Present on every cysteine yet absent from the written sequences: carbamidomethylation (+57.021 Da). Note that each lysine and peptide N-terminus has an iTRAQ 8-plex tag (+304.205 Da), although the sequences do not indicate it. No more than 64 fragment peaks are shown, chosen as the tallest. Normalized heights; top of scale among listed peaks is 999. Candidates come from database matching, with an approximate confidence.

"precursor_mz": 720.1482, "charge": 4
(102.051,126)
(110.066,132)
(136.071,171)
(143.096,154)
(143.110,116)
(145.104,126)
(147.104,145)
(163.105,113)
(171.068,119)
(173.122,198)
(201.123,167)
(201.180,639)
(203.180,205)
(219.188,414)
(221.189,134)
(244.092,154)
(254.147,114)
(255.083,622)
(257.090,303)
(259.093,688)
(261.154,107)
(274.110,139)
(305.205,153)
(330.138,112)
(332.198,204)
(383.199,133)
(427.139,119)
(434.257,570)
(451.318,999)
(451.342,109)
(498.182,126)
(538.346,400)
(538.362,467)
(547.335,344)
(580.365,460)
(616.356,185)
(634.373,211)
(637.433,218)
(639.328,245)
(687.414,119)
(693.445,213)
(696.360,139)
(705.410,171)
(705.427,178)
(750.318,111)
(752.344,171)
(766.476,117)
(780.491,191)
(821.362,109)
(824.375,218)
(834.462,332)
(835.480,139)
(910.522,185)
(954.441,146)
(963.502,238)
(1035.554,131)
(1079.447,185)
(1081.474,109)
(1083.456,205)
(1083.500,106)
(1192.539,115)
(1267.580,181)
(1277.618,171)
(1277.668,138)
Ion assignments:
mz,ion
451.318,y1
538.346,y2
766.476,y4
910.522,y6
434.257,b1
547.335,b2
634.373,b3
705.410,b4
834.462,b5
963.502,b6
1277.618,b9
835.480,y5-H2O
616.356,b3-H2O
332.198,int(LFA)
Putative IDs:
1) ELSAEEANELFALVFGSEVSK | secure, 99%
Molecular formula: C115[13C]14H205N29[15N]2O42 | Theoretical neutral mass: 2876.5269 Da | Mass error: +12.8 ppm | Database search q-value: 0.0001 | Observed mass: 2876.564 Da | Stretches of unproven order: A7-E9, L10-F15, G16-S17, E18-V19

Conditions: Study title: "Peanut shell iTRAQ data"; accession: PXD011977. The sample material stems from Arachis hypogaea. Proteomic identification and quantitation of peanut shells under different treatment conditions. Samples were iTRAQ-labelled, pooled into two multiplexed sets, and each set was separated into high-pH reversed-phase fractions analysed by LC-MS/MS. Conditions of this sample: run type: fraction series; material: shell; extract: high-pH reversed-phase peptide fraction; itraq channels: mixed treatment conditions. Protein digestion was performed with trypsin. Run on TripleTOF 5600.